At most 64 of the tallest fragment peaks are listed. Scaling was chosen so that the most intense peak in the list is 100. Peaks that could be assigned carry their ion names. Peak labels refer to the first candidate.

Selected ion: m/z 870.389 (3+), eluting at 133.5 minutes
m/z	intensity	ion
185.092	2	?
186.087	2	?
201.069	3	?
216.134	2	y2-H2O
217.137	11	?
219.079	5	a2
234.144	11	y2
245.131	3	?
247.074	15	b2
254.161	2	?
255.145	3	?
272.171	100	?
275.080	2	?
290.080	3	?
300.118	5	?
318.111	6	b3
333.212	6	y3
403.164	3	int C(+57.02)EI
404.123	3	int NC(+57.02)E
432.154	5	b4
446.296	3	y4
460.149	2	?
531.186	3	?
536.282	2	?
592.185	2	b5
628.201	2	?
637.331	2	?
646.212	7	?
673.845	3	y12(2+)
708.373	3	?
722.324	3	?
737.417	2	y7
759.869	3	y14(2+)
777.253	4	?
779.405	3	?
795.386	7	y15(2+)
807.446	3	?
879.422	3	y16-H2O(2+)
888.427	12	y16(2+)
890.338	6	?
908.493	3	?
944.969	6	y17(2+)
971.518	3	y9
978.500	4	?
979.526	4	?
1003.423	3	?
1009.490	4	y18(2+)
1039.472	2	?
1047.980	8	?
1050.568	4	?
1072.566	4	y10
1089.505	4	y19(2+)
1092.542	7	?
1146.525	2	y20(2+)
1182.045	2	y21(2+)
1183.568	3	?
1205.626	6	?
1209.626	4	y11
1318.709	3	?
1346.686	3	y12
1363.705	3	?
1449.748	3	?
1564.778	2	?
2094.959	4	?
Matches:
1) MDANC(+57.02)EIWAGDHHTSFSGFLVSK - high, 99%
PTMs: carbamidomethylation on C5; Calculated monoisotopic mass: 2608.1475 Da; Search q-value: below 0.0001; Source protein: Complement C1q-like protein 4 (LOC115589657, A0A671VUV6); Location: 146-168; Measured neutral mass: 2608.145 Da
Another precursor seems to contribute: IMPSDC(+57.02)ADMLLNAQAATGHIIDPR (3+), giving b2 245.13, y2 272.17, y7 807.45, b8 890.34, y8 908.49, y9 979.53, y10 1050.57, y13 1363.71

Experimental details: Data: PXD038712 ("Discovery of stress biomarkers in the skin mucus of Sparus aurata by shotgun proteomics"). Organism: Sparus aurata. Conditions of this sample: material: skin mucus; treatment: hypoxia. Cleaved with trypsin. The experiment used Q Exactive as its mass spectrometer.